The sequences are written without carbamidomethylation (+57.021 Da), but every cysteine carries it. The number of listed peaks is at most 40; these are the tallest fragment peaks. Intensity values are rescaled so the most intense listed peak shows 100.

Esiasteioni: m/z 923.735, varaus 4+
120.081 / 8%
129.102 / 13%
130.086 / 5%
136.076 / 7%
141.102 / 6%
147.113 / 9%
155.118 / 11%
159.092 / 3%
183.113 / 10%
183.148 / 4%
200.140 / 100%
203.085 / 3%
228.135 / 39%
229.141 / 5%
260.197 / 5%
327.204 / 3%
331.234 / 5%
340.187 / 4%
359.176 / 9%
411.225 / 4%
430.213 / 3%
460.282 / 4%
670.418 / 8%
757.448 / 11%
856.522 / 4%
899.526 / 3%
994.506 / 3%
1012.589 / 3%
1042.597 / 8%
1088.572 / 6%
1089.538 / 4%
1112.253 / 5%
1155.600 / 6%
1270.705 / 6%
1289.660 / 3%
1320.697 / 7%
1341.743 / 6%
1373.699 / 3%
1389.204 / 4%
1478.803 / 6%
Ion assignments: 147.113 -> y1, 260.197 -> y2, 331.234 -> y3, 460.282 -> y4, 670.418 -> y6, 757.448 -> y7, 856.522 -> y8, 1042.597 -> y9, 1270.705 -> y11, 1341.743 -> y12, 1478.803 -> y13, 1088.572 -> y18²⁺, 1320.697 -> y22²⁺, 1155.600 -> y30³⁺, 228.135 -> b2, 359.176 -> b3, 430.213 -> b4, 129.102 -> y1-H2O, 130.086 -> y1-NH3, 200.140 -> a2, 203.085 -> internal MA, 340.187 -> internal PIE, 411.225 -> internal PIEA, 120.081 -> immonium F, 136.076 -> immonium Y, 159.092 -> immonium W
Interpretation: NIMAATLTVHDHLVHFYHLHALDWVSPIEALK
Estimated probability: 0.70
Alternatives: NIMAATLTVHDHLVHFYHLHALDWVSPLEALK - 0.30
These differ only by I and L, which have the same mass.
Precursor neutral mass: 3690.911 Da

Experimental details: For digestion, trypsin was used. Mass spectrometer Q Exactive HF, fragmentation HCD.